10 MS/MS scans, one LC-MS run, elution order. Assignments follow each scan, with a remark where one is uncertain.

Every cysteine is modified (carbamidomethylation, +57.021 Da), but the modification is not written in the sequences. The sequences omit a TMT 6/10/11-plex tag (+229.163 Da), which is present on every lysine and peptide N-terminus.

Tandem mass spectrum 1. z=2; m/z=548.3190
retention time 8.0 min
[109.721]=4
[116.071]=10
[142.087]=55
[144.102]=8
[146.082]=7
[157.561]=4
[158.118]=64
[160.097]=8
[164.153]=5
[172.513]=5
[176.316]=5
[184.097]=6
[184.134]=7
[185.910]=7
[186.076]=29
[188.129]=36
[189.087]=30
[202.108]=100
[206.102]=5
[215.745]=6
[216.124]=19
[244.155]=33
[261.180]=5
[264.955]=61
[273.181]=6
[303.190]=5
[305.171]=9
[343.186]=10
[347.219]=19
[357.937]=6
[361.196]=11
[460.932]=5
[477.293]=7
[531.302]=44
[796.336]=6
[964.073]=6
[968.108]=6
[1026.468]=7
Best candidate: unidentified

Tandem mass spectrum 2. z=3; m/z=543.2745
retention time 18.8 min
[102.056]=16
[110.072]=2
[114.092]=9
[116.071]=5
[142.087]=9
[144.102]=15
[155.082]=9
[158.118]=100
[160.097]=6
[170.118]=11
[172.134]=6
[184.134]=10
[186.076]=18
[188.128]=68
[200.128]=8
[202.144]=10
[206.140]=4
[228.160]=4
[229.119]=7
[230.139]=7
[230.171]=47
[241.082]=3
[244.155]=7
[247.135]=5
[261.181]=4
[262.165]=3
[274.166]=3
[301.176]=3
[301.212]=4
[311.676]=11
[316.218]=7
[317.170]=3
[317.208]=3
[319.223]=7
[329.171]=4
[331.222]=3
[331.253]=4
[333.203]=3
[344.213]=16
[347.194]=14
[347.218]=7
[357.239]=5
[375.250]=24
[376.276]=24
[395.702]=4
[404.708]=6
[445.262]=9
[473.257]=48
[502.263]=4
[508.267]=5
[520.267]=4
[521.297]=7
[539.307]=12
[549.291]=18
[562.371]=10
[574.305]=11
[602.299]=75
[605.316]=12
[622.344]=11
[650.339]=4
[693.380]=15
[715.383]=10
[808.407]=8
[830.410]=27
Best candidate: no confident match

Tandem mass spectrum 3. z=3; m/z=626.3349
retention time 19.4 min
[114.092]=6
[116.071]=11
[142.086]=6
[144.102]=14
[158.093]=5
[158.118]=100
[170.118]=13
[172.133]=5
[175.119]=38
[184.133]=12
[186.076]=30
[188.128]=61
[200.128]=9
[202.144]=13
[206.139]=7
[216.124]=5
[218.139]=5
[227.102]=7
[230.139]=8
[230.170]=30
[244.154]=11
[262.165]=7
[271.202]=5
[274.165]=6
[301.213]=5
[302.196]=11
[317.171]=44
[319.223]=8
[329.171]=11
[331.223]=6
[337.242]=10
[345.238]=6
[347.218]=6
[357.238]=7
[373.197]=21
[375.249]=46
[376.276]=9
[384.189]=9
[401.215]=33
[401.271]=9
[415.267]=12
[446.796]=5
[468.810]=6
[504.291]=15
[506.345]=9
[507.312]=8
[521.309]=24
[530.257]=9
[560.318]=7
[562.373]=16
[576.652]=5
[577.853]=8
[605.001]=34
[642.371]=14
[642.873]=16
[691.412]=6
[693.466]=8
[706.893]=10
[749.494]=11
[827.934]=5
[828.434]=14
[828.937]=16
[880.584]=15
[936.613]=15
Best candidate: NKQM[Oxidation]EIEEPER
Certainty: very likely
Explained intensity: 18%; Bonds covered: 4 of 10
Ion assignments:
ion	m/z
y1-NH3	158.093
y1	175.119
whole tag	230.170
y3-NH3	384.189
y3	401.215
b3++	415.267
y4	530.257
parent-CH4SO+++	605.001

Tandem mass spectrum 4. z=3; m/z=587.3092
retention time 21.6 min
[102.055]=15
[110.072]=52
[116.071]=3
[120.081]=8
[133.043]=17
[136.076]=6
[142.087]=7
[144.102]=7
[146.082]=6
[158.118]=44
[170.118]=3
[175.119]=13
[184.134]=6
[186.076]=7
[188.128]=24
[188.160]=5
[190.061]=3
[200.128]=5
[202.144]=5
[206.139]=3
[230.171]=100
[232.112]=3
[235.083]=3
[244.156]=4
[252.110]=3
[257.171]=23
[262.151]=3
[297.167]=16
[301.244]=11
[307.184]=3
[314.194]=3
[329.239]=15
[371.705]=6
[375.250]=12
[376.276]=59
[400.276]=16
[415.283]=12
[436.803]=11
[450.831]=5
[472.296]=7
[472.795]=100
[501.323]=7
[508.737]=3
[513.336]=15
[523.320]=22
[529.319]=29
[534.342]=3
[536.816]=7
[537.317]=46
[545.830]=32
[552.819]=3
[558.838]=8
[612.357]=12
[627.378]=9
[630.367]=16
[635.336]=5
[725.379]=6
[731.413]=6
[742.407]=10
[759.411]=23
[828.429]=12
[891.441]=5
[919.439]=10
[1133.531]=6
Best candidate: VAETECVDNHK
Certainty: near certain
Explained intensity: 50%; Bonds covered: 10 of 10
Ion assignments:
ion	m/z
Imm-E	102.055
Imm-H	110.072
Imm-C(cam)	133.043
whole tag	230.171
y2++	257.171
a1	301.244
y3++	314.194
b1	329.239
y4++	371.705
y1	376.276
b2	400.276
a3	501.323
y2	513.336
b3	529.319
b4-H2O	612.357
y3	627.378
b4	630.367
y4-NH3	725.379
a5	731.413
y4	742.407
b5	759.411
a6	891.441
b6	919.439
b8	1133.531

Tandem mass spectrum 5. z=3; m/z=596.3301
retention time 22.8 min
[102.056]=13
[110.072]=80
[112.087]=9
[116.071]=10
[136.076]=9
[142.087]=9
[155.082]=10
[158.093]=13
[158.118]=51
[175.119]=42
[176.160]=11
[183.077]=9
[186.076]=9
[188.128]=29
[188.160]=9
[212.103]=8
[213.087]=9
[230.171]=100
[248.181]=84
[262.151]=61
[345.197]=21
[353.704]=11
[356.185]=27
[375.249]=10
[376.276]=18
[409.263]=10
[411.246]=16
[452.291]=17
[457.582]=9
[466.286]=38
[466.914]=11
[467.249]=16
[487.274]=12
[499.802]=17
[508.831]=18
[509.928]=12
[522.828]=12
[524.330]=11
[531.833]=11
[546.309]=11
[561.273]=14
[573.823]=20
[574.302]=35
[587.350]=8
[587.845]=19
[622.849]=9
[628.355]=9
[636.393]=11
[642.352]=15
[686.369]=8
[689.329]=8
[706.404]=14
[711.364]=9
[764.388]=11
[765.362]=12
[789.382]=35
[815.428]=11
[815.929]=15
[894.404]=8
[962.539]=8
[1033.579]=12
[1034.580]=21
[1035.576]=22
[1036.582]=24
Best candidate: DSELDKHLESR
Certainty: near certain
Explained intensity: 36%; Bonds covered: 7 of 10
Ion assignments:
ion	m/z
Imm-E	102.056
Imm-H	110.072
Imm-R-NH3	112.087
y1-NH3	158.093
y1	175.119
whole tag	230.171
y2	262.151
b1	345.197
y6++	499.802
b3	561.273
b6++	573.823
b7++	642.352
b5	789.382

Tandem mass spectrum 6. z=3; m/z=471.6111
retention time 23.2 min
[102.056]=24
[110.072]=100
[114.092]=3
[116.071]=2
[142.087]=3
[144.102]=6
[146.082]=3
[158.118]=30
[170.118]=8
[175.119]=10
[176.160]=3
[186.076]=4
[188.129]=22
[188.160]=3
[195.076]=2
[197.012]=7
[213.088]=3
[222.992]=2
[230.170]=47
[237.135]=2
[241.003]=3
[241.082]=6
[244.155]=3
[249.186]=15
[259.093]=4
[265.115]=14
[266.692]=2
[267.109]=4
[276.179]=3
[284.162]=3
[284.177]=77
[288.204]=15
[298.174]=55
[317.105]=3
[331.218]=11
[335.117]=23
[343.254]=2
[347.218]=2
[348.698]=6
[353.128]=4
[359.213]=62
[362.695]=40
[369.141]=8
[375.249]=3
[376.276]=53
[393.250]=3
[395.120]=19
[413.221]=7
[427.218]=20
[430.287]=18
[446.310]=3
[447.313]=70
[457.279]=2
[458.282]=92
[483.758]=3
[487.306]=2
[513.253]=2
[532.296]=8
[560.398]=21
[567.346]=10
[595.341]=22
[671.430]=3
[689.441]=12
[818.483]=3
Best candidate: EVHEELAK
Certainty: near certain
Explained intensity: 67%; Bonds covered: 7 of 7
Ion assignments:
ion	m/z
Imm-E	102.056
Imm-H	110.072
whole tag	230.170
internal VH	237.135
internal EE-H2O	241.082
internal EE	259.093
internal HE	267.109
b3++	298.174
a1	331.218
b1	359.213
b4++	362.695
y1	376.276
b5++	427.218
a2	430.287
y2	447.313
b2	458.282
b6++	483.758
y3	560.398
a3	567.346
b3	595.341
y4-H2O	671.430
y4	689.441
y5	818.483

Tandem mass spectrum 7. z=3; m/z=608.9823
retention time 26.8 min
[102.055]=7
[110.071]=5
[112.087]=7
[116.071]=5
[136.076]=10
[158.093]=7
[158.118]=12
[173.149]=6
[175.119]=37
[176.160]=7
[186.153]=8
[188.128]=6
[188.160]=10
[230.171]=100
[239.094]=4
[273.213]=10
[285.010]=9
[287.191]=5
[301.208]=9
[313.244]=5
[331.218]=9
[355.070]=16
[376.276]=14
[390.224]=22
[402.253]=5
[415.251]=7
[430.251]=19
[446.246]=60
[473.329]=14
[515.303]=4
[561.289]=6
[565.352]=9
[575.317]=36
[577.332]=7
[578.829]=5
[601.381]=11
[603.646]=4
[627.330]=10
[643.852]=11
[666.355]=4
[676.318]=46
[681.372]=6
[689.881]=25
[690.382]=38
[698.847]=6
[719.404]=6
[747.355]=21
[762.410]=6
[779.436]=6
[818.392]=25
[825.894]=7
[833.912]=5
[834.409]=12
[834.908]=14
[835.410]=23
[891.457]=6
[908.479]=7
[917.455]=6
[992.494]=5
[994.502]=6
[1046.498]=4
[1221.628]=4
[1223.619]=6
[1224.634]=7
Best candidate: AEMDAAVESCKR
Certainty: near certain
Explained intensity: 47%; Bonds covered: 9 of 11
Ion assignments:
ion	m/z
Imm-E	102.055
Imm-R-NH3	112.087
y1-NH3	158.093
y1	175.119
whole tag	230.171
a1	273.213
b1	301.208
y4++	390.224
a2	402.253
b2	430.251
b3	561.289
y8++	575.317
b4	676.318
b5	747.355
y4-NH3	762.410
y4	779.436
b6	818.392
y5-NH3	891.457
y5	908.479
b7	917.455
b8	1046.498

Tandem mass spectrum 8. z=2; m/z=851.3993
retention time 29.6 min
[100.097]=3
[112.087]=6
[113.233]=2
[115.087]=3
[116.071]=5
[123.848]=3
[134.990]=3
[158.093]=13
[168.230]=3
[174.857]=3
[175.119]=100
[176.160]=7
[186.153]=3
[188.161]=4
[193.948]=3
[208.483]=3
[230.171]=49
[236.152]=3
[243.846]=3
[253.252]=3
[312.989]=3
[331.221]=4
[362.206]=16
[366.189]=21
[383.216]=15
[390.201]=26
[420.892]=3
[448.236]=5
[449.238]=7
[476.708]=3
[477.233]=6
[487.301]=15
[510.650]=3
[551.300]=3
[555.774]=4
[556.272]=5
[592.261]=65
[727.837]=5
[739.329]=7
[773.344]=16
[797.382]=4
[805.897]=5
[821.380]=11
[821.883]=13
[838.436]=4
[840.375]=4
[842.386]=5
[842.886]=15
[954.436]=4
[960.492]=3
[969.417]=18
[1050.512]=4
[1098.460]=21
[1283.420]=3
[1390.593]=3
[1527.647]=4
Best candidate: CSDFTEEICRR
Certainty: near certain
Explained intensity: 64%; Bonds covered: 9 of 10
Ion assignments:
ion	m/z
Imm-R-NH3	112.087
y1-NH3	158.093
y1	175.119
whole tag	230.171
y2	331.221
a1	362.206
b1	390.201
a2	449.238
b2	477.233
y8++	555.774
y8++ M+1	556.272
b3	592.261
b4	739.329
b5	840.375
parent-H2O++	842.386
parent-NH3++	842.886
b6	969.417
b7	1098.460

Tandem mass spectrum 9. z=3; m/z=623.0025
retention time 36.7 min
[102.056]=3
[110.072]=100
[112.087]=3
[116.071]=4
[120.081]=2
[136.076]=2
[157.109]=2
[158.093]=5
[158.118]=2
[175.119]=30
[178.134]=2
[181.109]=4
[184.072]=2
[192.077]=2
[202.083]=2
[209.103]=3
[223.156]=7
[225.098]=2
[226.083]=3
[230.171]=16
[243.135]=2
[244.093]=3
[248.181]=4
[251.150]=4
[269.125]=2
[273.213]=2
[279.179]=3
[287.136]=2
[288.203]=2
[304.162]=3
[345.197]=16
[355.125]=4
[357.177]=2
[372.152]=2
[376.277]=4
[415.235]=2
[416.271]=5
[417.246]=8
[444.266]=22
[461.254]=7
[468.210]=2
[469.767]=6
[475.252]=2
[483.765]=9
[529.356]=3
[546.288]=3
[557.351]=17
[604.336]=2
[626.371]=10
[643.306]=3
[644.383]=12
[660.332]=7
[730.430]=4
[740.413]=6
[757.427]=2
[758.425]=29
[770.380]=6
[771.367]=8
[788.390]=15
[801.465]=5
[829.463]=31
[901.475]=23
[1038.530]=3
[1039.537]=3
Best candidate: DVLSNAHIQNELER
Certainty: near certain
Explained intensity: 89%; Bonds covered: 13 of 13
Ion assignments:
ion	m/z
Imm-E	102.056
Imm-H	110.072
Imm-R-NH3	112.087
y1-H2O	157.109
y1-NH3	158.093
y1	175.119
internal AH-CO	181.109
internal SN-H2O	184.072
internal SN	202.083
internal AH	209.103
internal HI-CO	223.156
internal NE-H2O	226.083
whole tag	230.171
internal EL	243.135
internal NE	244.093
internal HI	251.150
y2-NH3	287.136
y2	304.162
b1	345.197
internal NEL	357.177
internal QNE	372.152
a2	416.271
y3	417.246
b2	444.266
b7-NH3++	475.252
b7++	483.765
a3	529.356
y4	546.288
b3	557.351
b9++	604.336
b4-H2O	626.371
y5-NH3	643.306
b4	644.383
y5	660.332
a5	730.430
b5-H2O	740.413
b5	758.425
y6-H2O	770.380
y6-NH3	771.367
y6	788.390
a6	801.465
b6	829.463
y7	901.475
y8	1038.530
y8 M+1	1039.537

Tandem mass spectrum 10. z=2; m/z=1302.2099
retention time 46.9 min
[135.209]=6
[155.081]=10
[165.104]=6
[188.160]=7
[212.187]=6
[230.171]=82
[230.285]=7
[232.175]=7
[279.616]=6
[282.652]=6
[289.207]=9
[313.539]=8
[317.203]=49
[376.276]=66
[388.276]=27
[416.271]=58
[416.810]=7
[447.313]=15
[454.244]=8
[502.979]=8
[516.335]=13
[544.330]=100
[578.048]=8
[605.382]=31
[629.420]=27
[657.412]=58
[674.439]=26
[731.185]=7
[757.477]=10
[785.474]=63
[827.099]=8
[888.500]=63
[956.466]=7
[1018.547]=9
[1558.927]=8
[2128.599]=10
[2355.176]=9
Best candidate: SVQLQPGSYVAAGVEPGESAAK
Certainty: very likely
Explained intensity: 80%; Bonds covered: 9 of 21
Ion assignments:
ion	m/z
internal PG	155.081
whole tag	230.171
a1	289.207
b1	317.203
y1	376.276
a2	388.276
b2	416.271
y2	447.313
a3	516.335
b3	544.330
y4	605.382
a4	629.420
b4	657.412
a5	757.477
b5	785.474
y7	888.500

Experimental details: The origin of the sample is Mus musculus. Sample conditions: strain: C57BL/6 background; material: tibialis anterior muscle; health: mixed: healthy and Duchenne muscular dystrophy models; time: 80 weeks of age; multiplexed genotypes: wild type, mdx, mdx52 (3 mice each); fraction: IEF fraction 59. Digestion protease: trypsin. Setup: Q Exactive, HCD.